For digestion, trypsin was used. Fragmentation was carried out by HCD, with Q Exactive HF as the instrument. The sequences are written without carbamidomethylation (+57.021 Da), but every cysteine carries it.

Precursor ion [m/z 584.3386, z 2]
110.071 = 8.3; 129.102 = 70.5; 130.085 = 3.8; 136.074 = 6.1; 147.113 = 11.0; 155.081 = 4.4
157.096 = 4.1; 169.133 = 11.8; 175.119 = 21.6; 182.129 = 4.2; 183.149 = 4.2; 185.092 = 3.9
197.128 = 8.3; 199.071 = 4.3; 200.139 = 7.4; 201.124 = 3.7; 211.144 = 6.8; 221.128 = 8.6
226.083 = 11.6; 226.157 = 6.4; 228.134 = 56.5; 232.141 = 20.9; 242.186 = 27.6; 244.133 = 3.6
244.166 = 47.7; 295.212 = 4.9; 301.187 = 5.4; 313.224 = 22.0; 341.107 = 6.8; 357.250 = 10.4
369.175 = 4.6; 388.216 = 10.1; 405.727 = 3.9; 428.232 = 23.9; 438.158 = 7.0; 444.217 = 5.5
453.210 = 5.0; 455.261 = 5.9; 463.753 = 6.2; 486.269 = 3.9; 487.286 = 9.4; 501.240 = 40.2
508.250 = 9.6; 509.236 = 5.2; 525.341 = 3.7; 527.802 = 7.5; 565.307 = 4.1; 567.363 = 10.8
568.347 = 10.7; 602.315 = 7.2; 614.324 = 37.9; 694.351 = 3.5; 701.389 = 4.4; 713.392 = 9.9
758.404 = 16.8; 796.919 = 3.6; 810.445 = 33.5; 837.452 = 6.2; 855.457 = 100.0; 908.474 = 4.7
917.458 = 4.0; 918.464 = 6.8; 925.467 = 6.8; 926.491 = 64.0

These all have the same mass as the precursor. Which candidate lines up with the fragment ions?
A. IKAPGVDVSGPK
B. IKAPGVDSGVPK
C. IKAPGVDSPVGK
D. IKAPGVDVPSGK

Choice A (IKAPGVDVSGPK). Compare the matched b and y ions: 15 for A, 13 for B, 12 for C and 13 for D.

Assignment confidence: 99%
Annotated peaks: {"y9+": 855.457, "y1-H2O+": 129.102, "y10+": 926.491, "y2+": 244.166, "b2+": 242.186, "y9++": 428.232, "b3+": 313.224, "y8+": 758.404, "y1+": 147.113, "y4+": 388.216, "y5+": 487.286, "y11++": 527.802, "int KA": 200.139, "y6+": 602.315, "y2-H2O+": 226.157, "y9-H2O+": 837.452, "y10++": 463.753, "y3+": 301.187, "b3-H2O+": 295.212, "y10-H2O+": 908.474, "int PGVD": 369.175, "int PG": 155.081, "y7+": 701.389, "int GV": 157.096, "y1-NH3+": 130.085}
Probably co-isolated: ENDPVLGPDGR, 2+, precursor 584.78. Ions: y1+ 175.119, y2+ 232.141, y4+ 444.217, y5+ 501.240, y6+ 614.324, y7+ 713.392, y8+ 810.445